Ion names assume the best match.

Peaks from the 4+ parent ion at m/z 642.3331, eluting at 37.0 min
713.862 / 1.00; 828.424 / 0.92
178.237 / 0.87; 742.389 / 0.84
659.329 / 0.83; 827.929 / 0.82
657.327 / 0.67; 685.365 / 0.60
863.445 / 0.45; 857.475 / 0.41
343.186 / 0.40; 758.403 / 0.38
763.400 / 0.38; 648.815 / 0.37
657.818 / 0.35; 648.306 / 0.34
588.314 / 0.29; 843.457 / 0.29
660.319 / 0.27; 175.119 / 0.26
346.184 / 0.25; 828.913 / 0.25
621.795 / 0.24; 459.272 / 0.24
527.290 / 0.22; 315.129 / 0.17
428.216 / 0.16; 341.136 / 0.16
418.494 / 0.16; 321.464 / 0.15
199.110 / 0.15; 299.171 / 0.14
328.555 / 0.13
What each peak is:
| m/z | ion |
|---|---|
| 175.119 | y(1) +R |
| 346.184 | y(3) +GN |
| 459.272 | y(4) +L |
| 588.314 | y(5) +E |
| 685.365 | y(6) +P |
| 343.186 | y(6)++ |
| 742.389 | y(7) +G |
| 621.795 | b(10)++ |
| 657.327 | b(11)++ +A |
| 713.862 | b(12)++ +I |
| 763.400 | b(13)++ +V |
| 827.929 | b(14)++ +E |
| 863.445 | b(15)++ +A |
| 648.306 | b(11)-H2O++ |
| 648.815 | b(11)-NH3++ |
| 828.424 | b(14)++ isotope |
Matches:
  RVDLYENNHTAIVEAVGPELGNR (confidence 0.99)
Modifications: none; Elemental formula: C110H176N34O37; Theoretical neutral mass: 2565.2936 Da; Mass error: +3.8 ppm; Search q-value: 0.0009

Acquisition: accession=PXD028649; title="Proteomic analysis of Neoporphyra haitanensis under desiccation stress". This one is from Pyropia haitanensis. Experimental condition: material: thalli; treatment: hydrated (control). Proteolysis: trypsin. Precursors were fragmented using HCD; instrument: Orbitrap Fusion Lumos.